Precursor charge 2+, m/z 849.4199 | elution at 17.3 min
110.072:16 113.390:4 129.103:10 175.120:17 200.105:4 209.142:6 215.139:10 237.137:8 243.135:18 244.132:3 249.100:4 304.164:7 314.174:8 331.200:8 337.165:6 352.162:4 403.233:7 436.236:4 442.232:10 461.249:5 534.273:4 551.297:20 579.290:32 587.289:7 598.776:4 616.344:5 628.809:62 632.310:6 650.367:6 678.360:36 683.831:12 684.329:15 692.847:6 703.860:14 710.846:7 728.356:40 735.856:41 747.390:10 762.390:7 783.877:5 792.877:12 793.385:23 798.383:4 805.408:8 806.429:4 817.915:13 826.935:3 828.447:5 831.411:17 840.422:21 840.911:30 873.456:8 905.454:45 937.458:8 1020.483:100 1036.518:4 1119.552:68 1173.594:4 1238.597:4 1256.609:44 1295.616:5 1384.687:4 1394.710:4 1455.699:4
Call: LEAQHVDGTMNVVER
ID confidence: firm
Modified residues: none; Elemental formula: C70H116N22O25S; Theoretical neutral mass: 1696.8203 Da; Mass error: +2.9 ppm; Explained intensity: 80%; Bonds covered: 13 of 14; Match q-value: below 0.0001; From protein: Adenine specific DNA methyltransferase, putative (DVU_2175, Q72A22); Location: 500-514; Precursor neutral mass: 1696.825 Da; Order not shown by the fragments: G8-T9
Peak labels: H immonium at 110.072 | y1 at 175.120 | int AQ at 200.105 | int HV-CO at 209.142 | a2 at 215.139 | int HV at 237.137 | b2 at 243.135 | y2 at 304.164 | b3 at 314.174 | int AQH at 337.165 | int HVD at 352.162 | y3 at 403.233 | b4 at 442.232 | a5 at 551.297 | b5 at 579.290 | b11^2 at 598.776 | y5 at 616.344 | y11^2 at 628.809 | a6 at 650.367 | b6 at 678.360 | y12-H2O^2 at 683.831 | y12-NH3^2 at 684.329 | y12^2 at 692.847 | y13^2 at 728.356 | y6 at 747.390 | y14-H2O^2 at 783.877 | y14^2 at 792.877 | b7 at 793.385 | y7-NH3 at 831.411 | precursor-H2O^2 at 840.422 | precursor-NH3^2 at 840.911 | y8 at 905.454 | y9 at 1020.483 | y10 at 1119.552 | y11-H2O at 1238.597 | y11 at 1256.609 | b12 at 1295.616 | y12 at 1384.687 | y13 at 1455.699

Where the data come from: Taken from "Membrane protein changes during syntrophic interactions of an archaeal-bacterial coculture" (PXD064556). Species listed for the study: Nitratidesulfovibrio vulgaris str. Hildenborough and Methanococcus maripaludis S2. Experimental condition: material: whole cells; medium: CCMA medium, anaerobic, 37 °C; time: stationary phase. Protease used: trypsin. Spectra were acquired by HCD fragmentation; the instrument was Orbitrap Exploris 480.